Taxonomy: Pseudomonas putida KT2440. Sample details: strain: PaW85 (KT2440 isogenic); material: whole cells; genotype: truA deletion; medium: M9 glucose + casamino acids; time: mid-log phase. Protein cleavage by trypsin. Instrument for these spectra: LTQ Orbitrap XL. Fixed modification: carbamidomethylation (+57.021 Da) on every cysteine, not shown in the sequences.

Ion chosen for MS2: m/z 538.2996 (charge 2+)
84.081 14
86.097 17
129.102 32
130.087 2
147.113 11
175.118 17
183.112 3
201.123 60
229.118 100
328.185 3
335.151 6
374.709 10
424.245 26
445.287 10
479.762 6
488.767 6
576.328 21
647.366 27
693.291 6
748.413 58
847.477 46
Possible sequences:
  VEVTAMAAKR (confidence 99%)
Chemical formula: C45H82N14O14S | Monoisotopic mass: 1074.5856 Da | Organism: Pseudomonas putida | Order not fixed by the main ion series: A7-K9
Explained peaks:
84.081 14 Imm-K-NH3
86.097 17 ?
129.102 32 ?
130.087 2 ?
147.113 11 ?
175.118 17 y1+
183.112 3 ?
201.123 60 a2+
229.118 100 b2+
328.185 3 b3+
335.151 6 ?
374.709 10 y7++
424.245 26 y8++
445.287 10 y4+
479.762 6 y9-H2O++
488.767 6 y9++
576.328 21 y5+
647.366 27 y6+
693.291 6 ?
748.413 58 y7+
847.477 46 y8+